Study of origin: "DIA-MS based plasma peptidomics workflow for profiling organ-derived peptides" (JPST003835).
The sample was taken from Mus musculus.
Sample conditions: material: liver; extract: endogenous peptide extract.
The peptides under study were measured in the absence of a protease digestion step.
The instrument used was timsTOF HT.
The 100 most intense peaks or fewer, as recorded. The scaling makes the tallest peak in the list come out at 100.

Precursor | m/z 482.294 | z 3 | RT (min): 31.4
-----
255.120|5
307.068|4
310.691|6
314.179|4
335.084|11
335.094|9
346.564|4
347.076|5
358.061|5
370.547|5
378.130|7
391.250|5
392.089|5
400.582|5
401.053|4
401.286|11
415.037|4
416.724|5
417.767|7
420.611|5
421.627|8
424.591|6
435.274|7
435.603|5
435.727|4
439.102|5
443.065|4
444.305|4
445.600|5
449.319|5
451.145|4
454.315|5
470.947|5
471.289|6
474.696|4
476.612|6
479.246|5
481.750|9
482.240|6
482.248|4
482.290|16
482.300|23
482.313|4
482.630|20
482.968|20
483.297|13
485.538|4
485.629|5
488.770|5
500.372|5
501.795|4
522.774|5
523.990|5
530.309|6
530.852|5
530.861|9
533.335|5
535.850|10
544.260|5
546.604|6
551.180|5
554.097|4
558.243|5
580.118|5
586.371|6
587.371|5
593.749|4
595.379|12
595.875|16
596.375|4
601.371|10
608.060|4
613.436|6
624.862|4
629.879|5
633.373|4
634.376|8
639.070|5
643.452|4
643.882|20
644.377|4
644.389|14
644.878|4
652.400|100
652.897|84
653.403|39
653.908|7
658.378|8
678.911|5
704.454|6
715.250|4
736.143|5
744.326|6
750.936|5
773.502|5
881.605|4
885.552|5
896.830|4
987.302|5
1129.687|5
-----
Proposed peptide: [Acetyl]-VNEYKRIVLLR
Estimated confidence: 99%
Modified residues: acetylation on the N-terminus
Calculated monoisotopic mass: 1443.8562 Da
Share of listed intensity explained: 42%
Bond coverage: 6 of 10
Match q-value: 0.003
Order taken from the database: K5-R6, I7-V8, L9-R11
Peaks accounted for:
y3	401.286
b6^2+	416.724
y7^2+	449.319
parent-NH3^3+	476.612
parent^3+	482.290
y8^2+	530.852
y9-H2O^2+	586.371
y9^2+	595.379
y9^2+ 13C	595.875
y9^2+ 13C2	596.375
y5	613.436
y10-NH3^2+	643.882
y10-NH3^2+ 13C	644.389
y10^2+	652.400
y10^2+ 13C	652.897
y10^2+ 13C2	653.403
y10^2+ 13C3	653.908